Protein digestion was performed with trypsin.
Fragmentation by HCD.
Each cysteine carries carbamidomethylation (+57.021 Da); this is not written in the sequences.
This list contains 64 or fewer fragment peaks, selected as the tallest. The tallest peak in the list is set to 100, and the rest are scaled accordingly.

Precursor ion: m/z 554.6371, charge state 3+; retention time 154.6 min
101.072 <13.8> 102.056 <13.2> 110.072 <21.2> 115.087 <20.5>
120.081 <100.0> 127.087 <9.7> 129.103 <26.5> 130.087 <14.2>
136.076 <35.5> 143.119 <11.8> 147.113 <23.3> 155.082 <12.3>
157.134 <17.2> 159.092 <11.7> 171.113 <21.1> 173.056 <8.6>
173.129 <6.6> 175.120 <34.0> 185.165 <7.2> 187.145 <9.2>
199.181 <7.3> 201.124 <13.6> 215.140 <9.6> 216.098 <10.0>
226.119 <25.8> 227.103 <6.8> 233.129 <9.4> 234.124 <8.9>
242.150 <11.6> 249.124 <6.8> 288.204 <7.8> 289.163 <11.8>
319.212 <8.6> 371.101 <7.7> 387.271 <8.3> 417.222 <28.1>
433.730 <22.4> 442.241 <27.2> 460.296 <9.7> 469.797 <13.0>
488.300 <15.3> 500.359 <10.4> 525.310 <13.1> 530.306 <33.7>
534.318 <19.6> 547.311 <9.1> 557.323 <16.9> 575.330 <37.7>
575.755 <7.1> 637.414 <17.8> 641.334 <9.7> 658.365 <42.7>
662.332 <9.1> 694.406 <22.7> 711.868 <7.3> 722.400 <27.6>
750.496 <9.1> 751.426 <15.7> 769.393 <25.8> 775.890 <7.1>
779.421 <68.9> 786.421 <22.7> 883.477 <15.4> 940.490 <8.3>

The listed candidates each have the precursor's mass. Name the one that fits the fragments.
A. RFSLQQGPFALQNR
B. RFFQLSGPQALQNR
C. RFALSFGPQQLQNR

The peptide is RFALSFGPQQLQNR (C). Looking at matched b and y ions, we get 4 for A, 7 for B and 13 for C.

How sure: firm
Explained peaks:
  120.081 imm. F
  779.421 b7+
  658.365 y5+
  575.330 b5+
  175.120 y1+
  530.306 y4+
  417.222 y3+
  722.400 b6+
  442.241 y7++
  769.393 y6-NH3+
  226.119 PQ internal
  694.406 a6+
  786.421 y6+
  433.730 y7-NH3++
  557.323 b5-H2O+
  751.426 a7+
  883.477 y7+
  488.300 b4+
  101.072 imm. Q
  201.124 LS internal
  155.082 GP internal
  289.163 y2+
  242.150 QL internal
  127.087 GP-CO internal
  641.334 y5-NH3+
  940.490 y8+
  173.129 LS-CO internal